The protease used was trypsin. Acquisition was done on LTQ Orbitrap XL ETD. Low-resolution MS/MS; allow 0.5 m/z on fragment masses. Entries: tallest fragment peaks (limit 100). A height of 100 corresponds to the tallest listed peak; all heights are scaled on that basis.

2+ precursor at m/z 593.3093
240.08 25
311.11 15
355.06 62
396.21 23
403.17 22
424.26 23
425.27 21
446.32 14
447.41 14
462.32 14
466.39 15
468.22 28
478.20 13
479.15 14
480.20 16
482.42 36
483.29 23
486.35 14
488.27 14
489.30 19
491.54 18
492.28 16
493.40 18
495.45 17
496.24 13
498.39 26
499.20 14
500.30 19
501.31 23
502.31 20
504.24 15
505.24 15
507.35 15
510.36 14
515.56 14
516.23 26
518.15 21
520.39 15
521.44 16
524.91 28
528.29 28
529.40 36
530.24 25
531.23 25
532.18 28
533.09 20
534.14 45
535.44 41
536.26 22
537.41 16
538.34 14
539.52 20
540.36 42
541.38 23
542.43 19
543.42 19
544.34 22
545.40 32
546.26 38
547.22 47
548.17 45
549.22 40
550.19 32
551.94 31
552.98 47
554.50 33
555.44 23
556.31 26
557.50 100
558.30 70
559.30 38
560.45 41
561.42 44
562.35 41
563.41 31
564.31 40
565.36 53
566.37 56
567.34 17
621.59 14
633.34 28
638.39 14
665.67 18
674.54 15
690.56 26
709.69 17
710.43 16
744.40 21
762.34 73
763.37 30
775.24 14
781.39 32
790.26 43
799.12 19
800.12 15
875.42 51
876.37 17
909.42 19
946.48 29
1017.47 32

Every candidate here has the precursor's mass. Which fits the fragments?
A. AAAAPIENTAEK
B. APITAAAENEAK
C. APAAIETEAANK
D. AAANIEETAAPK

Candidate C: APAAIETEAANK. How many b and y ions does each candidate match? 5 for A, 3 for B, 12 for C and 3 for D.

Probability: 99%
Peaks accounted for: 240.08 -> b3; 311.11 -> b4; 396.21 -> a5; 403.17 -> y4; 424.26 -> b5; 532.18 -> y5; 633.34 -> y6; 762.34 -> y7; 763.37 -> y7 iso1; 875.42 -> y8; 876.37 -> y8 iso1; 946.48 -> y9; 1017.47 -> y10